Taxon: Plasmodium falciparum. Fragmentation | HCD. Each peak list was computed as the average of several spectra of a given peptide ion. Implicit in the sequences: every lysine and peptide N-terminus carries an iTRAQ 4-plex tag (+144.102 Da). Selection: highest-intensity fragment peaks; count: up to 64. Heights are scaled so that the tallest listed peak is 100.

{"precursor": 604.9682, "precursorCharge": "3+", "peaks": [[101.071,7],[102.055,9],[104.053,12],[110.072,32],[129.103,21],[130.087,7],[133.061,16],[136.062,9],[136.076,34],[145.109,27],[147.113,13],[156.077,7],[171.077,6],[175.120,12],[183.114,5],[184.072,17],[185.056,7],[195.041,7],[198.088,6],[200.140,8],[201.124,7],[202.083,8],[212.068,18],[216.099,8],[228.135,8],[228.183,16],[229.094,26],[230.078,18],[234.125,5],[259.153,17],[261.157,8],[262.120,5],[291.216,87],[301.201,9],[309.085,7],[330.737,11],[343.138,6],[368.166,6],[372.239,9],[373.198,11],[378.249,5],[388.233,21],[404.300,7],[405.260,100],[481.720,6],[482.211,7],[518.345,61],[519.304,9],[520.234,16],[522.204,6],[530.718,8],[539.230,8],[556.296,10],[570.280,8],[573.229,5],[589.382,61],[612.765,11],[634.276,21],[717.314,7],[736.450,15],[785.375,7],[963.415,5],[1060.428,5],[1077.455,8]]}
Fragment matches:
- 104.05: M immonium
- 145.11: tag ion
- 198.09: internal NT-H2O
- 200.14: internal IN-CO
- 216.10: internal NT
- 228.14: internal IN
- 229.09: internal NN
- 234.13: internal NF-CO
- 259.15: b1
- 262.12: internal NF
- 291.22: y1
- 343.14: internal NNN
- 373.20: b2
- 388.23: y2-NH3
- 405.26: y2
- 518.35: y3
- 520.23: b3
- 570.28: b4-CH4SO
- 589.38: y4
- 634.28: b4
- 717.31: b5-H2O
- 736.45: y5
- 785.38: b6-CH4SO
- 963.42: b7
- 1060.43: b8-NH3
- 1077.46: b8
Candidate sequences:
#1 NNM(ox)NTNNNFAINK | 99%
Order taken from the database: T5-N7